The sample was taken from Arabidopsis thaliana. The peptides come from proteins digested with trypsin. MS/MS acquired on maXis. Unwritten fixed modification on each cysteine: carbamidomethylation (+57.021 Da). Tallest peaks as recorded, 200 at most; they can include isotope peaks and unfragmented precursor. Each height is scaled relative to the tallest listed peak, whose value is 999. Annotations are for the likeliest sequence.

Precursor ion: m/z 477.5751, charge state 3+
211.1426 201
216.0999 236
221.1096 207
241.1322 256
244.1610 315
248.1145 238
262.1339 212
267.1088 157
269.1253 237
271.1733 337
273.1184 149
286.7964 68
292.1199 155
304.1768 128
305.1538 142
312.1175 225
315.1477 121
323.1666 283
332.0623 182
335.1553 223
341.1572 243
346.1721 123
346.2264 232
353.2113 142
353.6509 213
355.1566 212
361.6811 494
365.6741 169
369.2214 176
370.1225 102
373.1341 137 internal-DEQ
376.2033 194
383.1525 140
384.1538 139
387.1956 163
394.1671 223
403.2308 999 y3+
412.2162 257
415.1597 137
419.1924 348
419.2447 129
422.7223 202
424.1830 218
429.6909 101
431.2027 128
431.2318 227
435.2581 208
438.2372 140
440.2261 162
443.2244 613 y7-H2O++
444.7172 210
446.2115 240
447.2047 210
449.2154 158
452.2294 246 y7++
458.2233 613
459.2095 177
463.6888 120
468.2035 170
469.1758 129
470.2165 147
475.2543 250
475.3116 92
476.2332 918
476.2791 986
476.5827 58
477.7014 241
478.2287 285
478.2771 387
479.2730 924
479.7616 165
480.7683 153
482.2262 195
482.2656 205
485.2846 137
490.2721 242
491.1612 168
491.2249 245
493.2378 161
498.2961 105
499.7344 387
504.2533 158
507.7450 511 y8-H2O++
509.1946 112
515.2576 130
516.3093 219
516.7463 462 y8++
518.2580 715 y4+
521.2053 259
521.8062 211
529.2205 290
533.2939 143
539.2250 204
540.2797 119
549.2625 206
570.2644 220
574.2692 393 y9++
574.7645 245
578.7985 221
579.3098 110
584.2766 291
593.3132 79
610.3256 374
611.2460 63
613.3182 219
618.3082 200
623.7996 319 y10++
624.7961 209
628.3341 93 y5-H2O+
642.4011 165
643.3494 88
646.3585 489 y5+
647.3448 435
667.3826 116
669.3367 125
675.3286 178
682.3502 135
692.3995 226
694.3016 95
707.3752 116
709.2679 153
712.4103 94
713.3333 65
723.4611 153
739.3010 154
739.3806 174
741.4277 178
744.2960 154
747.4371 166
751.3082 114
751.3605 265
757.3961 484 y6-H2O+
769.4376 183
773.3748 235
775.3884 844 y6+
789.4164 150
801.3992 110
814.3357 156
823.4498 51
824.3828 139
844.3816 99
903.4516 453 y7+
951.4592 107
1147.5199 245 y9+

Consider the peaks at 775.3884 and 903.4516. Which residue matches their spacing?
Between the peaks lies a gap of 128.0632, matching glutamine (Q), for which the residue mass is 128.0586.

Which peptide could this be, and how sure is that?
ALVDEQEKDVER
Confidence: secure

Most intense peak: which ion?
The peak at m/z 403.2308 is assigned to y3+, which represents the last 3 residues (VER), charge 1+.